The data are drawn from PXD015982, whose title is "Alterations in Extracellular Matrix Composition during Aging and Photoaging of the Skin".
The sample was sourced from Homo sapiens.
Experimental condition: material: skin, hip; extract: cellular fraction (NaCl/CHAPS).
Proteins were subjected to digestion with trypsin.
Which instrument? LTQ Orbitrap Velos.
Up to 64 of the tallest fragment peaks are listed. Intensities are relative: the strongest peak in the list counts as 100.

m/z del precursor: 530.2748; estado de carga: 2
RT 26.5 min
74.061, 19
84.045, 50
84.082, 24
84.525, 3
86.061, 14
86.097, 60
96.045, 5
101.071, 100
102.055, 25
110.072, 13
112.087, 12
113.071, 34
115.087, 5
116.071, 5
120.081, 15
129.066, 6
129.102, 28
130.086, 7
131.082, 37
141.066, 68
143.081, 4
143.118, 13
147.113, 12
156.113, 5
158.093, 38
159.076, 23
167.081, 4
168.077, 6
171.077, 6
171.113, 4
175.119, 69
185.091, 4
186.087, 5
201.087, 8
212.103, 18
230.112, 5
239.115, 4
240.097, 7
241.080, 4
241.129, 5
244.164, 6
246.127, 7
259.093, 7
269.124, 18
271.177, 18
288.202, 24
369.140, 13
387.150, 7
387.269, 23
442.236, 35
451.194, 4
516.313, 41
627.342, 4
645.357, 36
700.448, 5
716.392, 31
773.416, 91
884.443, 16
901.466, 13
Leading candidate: GTQGAEEVLR
Probability correct: 0.99
Chemical formula: C43H74N14O17
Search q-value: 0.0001
From protein: Plectin (PLEC, Q15149)
Organism: Homo sapiens
Precursor neutral mass: 1058.535 Da
Order not shown by the fragments: G1-T2
Matched peaks: 101.071 is imm. Q; 773.416 is y7; 175.119 is y1; 141.066 is b2-H2O; 86.097 is imm. L/I; 84.045 is imm. E-H2O; 516.313 is y4; 158.093 is y1-NH3; 131.082 is a2; 645.357 is y5; 442.236 is y8-H2O^2; 716.392 is y6; 102.055 is imm. E; 288.202 is y2; 387.269 is y3; 159.076 is b2; 74.061 is imm. T; 269.124 is b3-H2O; 212.103 is TQ-H2O internal; 271.177 is y2-NH3; 884.443 is y8-NH3; 901.466 is y8; 112.087 is imm. R-NH3; 201.087 is AE internal; 387.150 is GAEE internal; 259.093 is EE internal; 129.066 is GA internal; 230.112 is TQ internal; 186.087 is QG internal; 627.342 is y5-H2O; 241.080 is EE-H2O internal